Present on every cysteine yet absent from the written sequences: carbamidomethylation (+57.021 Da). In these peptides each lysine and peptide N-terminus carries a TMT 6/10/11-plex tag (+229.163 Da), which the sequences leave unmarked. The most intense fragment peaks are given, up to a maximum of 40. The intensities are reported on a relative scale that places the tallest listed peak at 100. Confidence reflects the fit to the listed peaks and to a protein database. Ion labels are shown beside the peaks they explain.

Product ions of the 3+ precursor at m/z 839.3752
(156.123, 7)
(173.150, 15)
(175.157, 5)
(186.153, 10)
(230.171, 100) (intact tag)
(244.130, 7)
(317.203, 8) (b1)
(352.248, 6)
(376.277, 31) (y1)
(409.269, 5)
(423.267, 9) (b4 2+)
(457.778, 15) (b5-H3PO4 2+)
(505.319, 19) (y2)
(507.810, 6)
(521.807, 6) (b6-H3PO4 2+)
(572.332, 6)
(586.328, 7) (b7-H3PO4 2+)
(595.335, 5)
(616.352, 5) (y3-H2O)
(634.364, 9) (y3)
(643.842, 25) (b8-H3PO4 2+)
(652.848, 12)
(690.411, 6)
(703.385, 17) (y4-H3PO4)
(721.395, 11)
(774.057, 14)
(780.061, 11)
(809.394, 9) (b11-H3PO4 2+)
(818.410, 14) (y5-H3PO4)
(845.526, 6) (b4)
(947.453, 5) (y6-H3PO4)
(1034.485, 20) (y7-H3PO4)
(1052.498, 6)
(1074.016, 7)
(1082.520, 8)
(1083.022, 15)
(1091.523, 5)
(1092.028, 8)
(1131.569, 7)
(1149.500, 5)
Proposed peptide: SGKNS(ph)QEDSEDS(ph)EEK
Match confidence: 98%
Formula: C87[13C]12H163N22[15N]3O46P2; Monoisotopic mass: 2515.0973 Da; Precursor error: +2.6 ppm; Explained intensity: 62%; Protein match: Nuclear ubiquitous casein and cyclin-dependent kinase substrate 1 (Nucks1, Q80XU3); Residues: 50-64; Observed mass: 2515.104 Da; Order not shown by the fragments: G2-N4, S5-S12

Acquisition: Organism: Mus musculus.